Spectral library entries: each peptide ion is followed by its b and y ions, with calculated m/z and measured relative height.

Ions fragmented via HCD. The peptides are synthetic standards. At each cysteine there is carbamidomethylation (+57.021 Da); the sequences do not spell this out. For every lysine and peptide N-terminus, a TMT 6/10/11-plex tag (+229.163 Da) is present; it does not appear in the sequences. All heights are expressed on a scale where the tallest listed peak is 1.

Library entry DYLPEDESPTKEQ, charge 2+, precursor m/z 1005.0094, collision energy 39
peak 345.197 1.000 = b_1
peak 508.260 0.820 = b_2
peak 621.345 0.370 = b_3
peak 633.377 0.080 = y_3
peak 718.397 0.020 = b_4
peak 734.425 0.030 = y_4
peak 831.477 0.180 = y_5
peak 847.440 0.020 = b_5
peak 867.454 0.010 = b_11 2+
peak 918.509 0.080 = y_6
peak 931.975 0.010 = b_12 2+
peak 962.467 0.100 = b_6
peak 1047.552 0.040 = y_7
peak 1091.509 0.030 = b_7
peak 1162.579 0.030 = y_8
peak 1178.542 0.020 = b_8
peak 1388.674 0.070 = y_10

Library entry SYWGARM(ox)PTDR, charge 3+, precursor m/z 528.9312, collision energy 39
peak 175.119 1.000 = y_1
peak 244.627 0.080 = y_4 2+
peak 290.146 0.070 = y_2
peak 317.202 0.100 = b_1
peak 391.194 0.040 = y_3
peak 475.756 0.300 = b_6 2+
peak 480.266 0.240 = b_2
peak 488.246 0.380 = y_4
peak 549.274 0.030 = b_7 2+
peak 553.264 0.020 = y_9 2+
peak 635.282 0.030 = y_5
peak 648.324 0.010 = b_9 2+
peak 666.345 0.070 = b_3
peak 705.837 0.050 = b_10 2+
peak 723.366 0.130 = b_4
peak 794.403 0.060 = b_5

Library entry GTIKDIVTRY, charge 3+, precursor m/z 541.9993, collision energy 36
peak 182.081 0.030 = y_1
peak 287.192 0.030 = b_1
peak 338.182 0.010 = y_2
peak 388.239 0.030 = b_2
peak 429.794 0.070 = b_4 2+
peak 439.230 0.020 = y_3
peak 487.308 1.000 = b_5 2+
peak 501.323 0.030 = b_3
peak 538.298 0.060 = y_4
peak 543.850 0.350 = b_6 2+
peak 562.337 0.020 = y_7 2+
peak 593.384 0.270 = b_7 2+
peak 618.879 0.040 = y_8 2+
peak 643.908 0.160 = b_8 2+
peak 651.382 0.330 = y_5
peak 669.403 0.030 = y_9 2+
peak 766.409 0.040 = y_6

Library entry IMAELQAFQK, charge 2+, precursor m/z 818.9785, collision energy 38
peak 343.254 1.000 = b_1
peak 376.276 0.660 = y_1
peak 474.295 0.650 = b_2
peak 504.334 0.470 = y_2
peak 545.332 0.390 = b_3
peak 651.403 0.420 = y_3
peak 674.374 0.830 = b_4
peak 722.440 0.420 = y_4
peak 787.459 0.400 = b_5
peak 850.498 0.240 = y_5
peak 915.517 0.390 = b_6
peak 963.582 0.210 = y_6
peak 986.554 0.310 = b_7
peak 1092.625 0.120 = y_7
peak 1133.623 0.120 = b_8
peak 1163.662 0.150 = y_8
peak 1261.681 0.060 = b_9
peak 1294.703 0.240 = y_9

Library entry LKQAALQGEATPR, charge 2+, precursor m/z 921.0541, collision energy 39
peak 175.119 0.320 = y_1
peak 272.172 0.670 = y_2
peak 343.254 0.420 = b_1
peak 373.219 0.160 = y_3
peak 444.257 0.780 = y_4
peak 542.368 0.330 = b_6 2+
peak 573.299 0.050 = y_5
peak 606.397 0.510 = b_7 2+
peak 630.321 0.220 = y_6
peak 634.908 0.330 = b_8 2+
peak 699.429 1.000 = b_9 2+
peak 700.512 0.440 = b_2
peak 734.948 0.630 = b_10 2+
peak 749.931 0.250 = y_12 2+
peak 758.379 0.130 = y_7
peak 785.472 0.320 = b_11 2+
peak 828.571 0.340 = b_3
peak 833.998 0.070 = b_12 2+
peak 871.463 0.130 = y_8
peak 970.645 0.350 = b_5
peak 1013.537 0.250 = y_10
peak 1083.729 0.230 = b_6
peak 1141.596 0.230 = y_11
peak 1211.788 0.150 = b_7
peak 1268.809 0.060 = b_8
peak 1397.852 0.180 = b_9
peak 1468.889 0.060 = b_10
peak 1498.854 0.130 = y_12
peak 1569.937 0.040 = b_11

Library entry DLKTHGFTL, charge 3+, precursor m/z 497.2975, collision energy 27
peak 132.102 0.094 = y_1
peak 233.150 0.604 = y_2
peak 345.197 0.057 = b_1
peak 380.218 0.038 = y_3
peak 408.273 0.113 = b_3 2+
peak 437.239 0.019 = y_4
peak 458.797 0.321 = b_4 2+
peak 527.326 1.000 = b_5 2+
peak 555.837 0.830 = b_6 2+
peak 573.348 0.057 = y_8 2+
peak 574.298 0.038 = y_5
peak 629.371 0.811 = b_7 2+
peak 679.895 0.151 = b_8 2+

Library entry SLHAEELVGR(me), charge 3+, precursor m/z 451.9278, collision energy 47
peak 189.135 0.390 = y_1
peak 246.156 0.090 = y_2
peak 284.176 0.250 = b_3 2+
peak 317.202 1.000 = b_1
peak 319.695 0.030 = b_4 2+
peak 345.224 0.100 = y_3
peak 384.216 0.030 = b_5 2+
peak 430.286 0.950 = b_2
peak 458.309 0.090 = y_4
peak 567.345 0.060 = b_3
peak 587.351 0.060 = y_5
peak 638.382 0.010 = b_4
peak 716.394 0.030 = y_6
peak 787.431 0.020 = y_7

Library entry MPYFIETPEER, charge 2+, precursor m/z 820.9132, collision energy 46
peak 175.119 1.000 = y_1
peak 304.162 0.610 = y_2
peak 361.211 0.820 = b_1
peak 433.204 0.030 = y_3
peak 458.263 0.100 = b_2
peak 530.257 0.280 = y_4
peak 621.327 0.370 = b_3
peak 631.305 0.170 = y_5
peak 760.347 0.060 = y_6
peak 768.395 0.290 = b_4
peak 873.431 0.050 = y_7
peak 881.479 0.040 = b_5
peak 1010.522 0.030 = b_6
peak 1020.500 0.040 = y_8
peak 1183.563 0.030 = y_9
peak 1280.616 0.060 = y_10

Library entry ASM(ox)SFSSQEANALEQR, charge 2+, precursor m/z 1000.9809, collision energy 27
peak 175.119 0.400 = y_1
peak 301.207 0.600 = b_1
peak 303.178 1.000 = y_2
peak 388.239 0.200 = b_2
peak 801.421 0.200 = y_7

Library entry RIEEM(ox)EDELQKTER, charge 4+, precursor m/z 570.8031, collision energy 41
peak 175.119 1.000 = y_1
peak 193.639 0.184 = b_1 2+
peak 250.181 0.023 = b_2 2+
peak 304.162 0.069 = y_2
peak 314.703 0.333 = b_3 2+
peak 379.224 0.287 = b_4 2+
peak 381.737 0.092 = y_4 2+
peak 386.271 0.080 = b_1
peak 405.209 0.115 = y_3
peak 445.766 0.126 = y_5 2+
peak 452.742 0.034 = b_5 2+
peak 502.309 0.345 = y_6 2+
peak 517.263 0.034 = b_6 2+
peak 566.830 0.575 = y_7 2+
peak 574.776 0.184 = b_7 2+
peak 624.343 0.414 = y_8 2+
peak 626.001 0.023 = b_11 3+
peak 628.398 0.034 = b_3
peak 639.298 0.138 = b_8 2+
peak 659.684 0.034 = b_12 3+
peak 688.865 0.345 = y_9 2+
peak 695.840 0.023 = b_9 2+
peak 702.698 0.034 = b_13 3+
peak 757.441 0.057 = b_4
peak 759.869 0.034 = b_10 2+
peak 762.382 0.011 = y_10 2+
peak 890.526 0.023 = y_5
peak 904.476 0.069 = b_5

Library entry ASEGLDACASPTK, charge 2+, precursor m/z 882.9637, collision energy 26
peak 301.207 0.290 = b_1
peak 376.276 0.300 = y_1
peak 388.239 0.100 = b_2
peak 477.323 0.020 = y_2
peak 517.282 0.320 = b_3
peak 574.376 0.690 = y_3
peak 661.408 0.340 = y_4
peak 687.387 0.210 = b_5
peak 732.445 0.160 = y_5
peak 732.864 0.020 = y_12 2+
peak 802.414 1.000 = b_6
peak 873.452 0.190 = b_7
peak 892.476 0.190 = y_6
peak 963.513 0.920 = y_7
peak 1033.482 0.130 = b_8
peak 1078.540 0.180 = y_8
peak 1104.519 0.210 = b_9
peak 1191.551 0.380 = b_10
peak 1248.646 0.250 = y_10
peak 1377.688 0.040 = y_11
peak 1389.652 0.100 = b_12
peak 1464.720 0.150 = y_12

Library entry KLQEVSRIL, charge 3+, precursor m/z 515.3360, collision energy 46
peak 132.102 0.090 = y_1
peak 245.186 0.070 = y_2
peak 294.218 0.280 = b_1 2+
peak 350.760 0.240 = b_2 2+
peak 401.287 0.210 = y_3
peak 414.789 0.450 = b_3 2+
peak 479.310 1.000 = b_4 2+
peak 488.319 0.100 = y_4
peak 528.845 0.220 = b_5 2+
peak 572.361 0.210 = b_6 2+
peak 587.388 0.180 = y_5
peak 700.512 0.020 = b_2
peak 716.430 0.090 = y_6
peak 828.571 0.010 = b_3
peak 844.489 0.130 = y_7
peak 957.573 0.130 = y_8

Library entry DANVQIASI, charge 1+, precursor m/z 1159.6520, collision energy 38
peak 219.134 0.010 = y_2
peak 345.197 0.330 = b_1
peak 416.234 0.280 = b_2
peak 530.277 1.000 = b_3
peak 629.346 0.540 = b_4
peak 630.382 0.030 = y_6
peak 757.404 0.810 = b_5
peak 870.488 0.140 = b_6
peak 941.525 0.060 = b_7
peak 1028.557 0.010 = b_8